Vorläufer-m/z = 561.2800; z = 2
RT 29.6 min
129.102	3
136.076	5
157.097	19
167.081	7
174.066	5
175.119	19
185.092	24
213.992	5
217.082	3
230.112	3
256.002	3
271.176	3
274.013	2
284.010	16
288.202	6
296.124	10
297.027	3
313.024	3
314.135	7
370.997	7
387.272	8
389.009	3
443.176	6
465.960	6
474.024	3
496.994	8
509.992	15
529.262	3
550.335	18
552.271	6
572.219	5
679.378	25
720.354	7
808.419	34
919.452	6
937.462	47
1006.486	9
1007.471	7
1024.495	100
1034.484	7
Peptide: PSEEEYVIR [99%]
Mods: none | Monoisotopic mass: 1120.5401 Da | Error: +4.8 ppm | Explained intensity: 79% | Bonds covered: 8 of 8 | Source protein: Rho guanine nucleotide exchange factor 6 (ARHGEF6, Q15052) | Protein positions: 639-647 | Taxon: Homo sapiens | Residues the ladder does not order: none
Peaks accounted for: imm(Y) 136.076, a2 157.097, b2-H2O 167.081, y1 175.119, b2 185.092, SE internal 217.082, y2-NH3 271.176, y2 288.202, b3-H2O 296.124, b3 314.135, y3 387.272, b4 443.176, y4 550.335, parent-H2O 2+ 552.271, b5 572.219, y5 679.378, y6 808.419, y7-H2O 919.452, y7 937.462, y8-H2O 1006.486, y8-NH3 1007.471, y8 1024.495

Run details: Biological source: Homo sapiens. Digestion was done with trypsin. The fragmentation method was HCD.